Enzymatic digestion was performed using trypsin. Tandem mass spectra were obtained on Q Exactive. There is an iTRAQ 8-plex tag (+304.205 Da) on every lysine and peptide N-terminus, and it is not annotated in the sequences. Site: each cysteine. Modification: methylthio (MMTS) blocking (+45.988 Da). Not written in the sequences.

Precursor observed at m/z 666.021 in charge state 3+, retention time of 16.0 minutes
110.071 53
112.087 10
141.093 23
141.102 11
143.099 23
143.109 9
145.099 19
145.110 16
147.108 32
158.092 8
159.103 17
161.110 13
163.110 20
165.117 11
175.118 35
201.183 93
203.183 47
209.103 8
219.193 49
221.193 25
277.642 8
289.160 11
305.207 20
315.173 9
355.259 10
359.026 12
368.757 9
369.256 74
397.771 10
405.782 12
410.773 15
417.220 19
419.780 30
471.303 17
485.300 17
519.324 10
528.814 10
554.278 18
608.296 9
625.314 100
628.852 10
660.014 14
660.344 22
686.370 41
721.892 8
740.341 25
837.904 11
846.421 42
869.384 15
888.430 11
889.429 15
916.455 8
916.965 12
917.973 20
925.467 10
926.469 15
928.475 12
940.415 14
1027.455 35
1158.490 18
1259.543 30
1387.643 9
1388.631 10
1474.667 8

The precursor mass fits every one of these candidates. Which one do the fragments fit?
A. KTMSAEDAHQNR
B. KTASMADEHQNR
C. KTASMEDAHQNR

Choice A (KTMSAEDAHQNR).

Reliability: 99%
Marked peaks: 110.071 imm H, 112.087 imm R-NH3, 158.092 y1-NH3+, 175.118 y1+, 209.103 internal AH, 277.642 y4++, 289.160 y2+, 369.256 b1++, 410.773 b2-H2O++, 417.220 y3+, 419.780 b2++, 485.300 b3++, 528.814 b4++, 554.278 y4+, 608.296 y5-NH3+, 625.314 y5+, 628.852 b6++, 660.014 parent-H2O+++, 660.344 parent-NH3+++, 686.370 b7++, 721.892 b8++, 740.341 y6+, 869.384 y7+, 940.415 y8+, 1027.455 y9+, 1158.490 y10+, 1259.543 y11+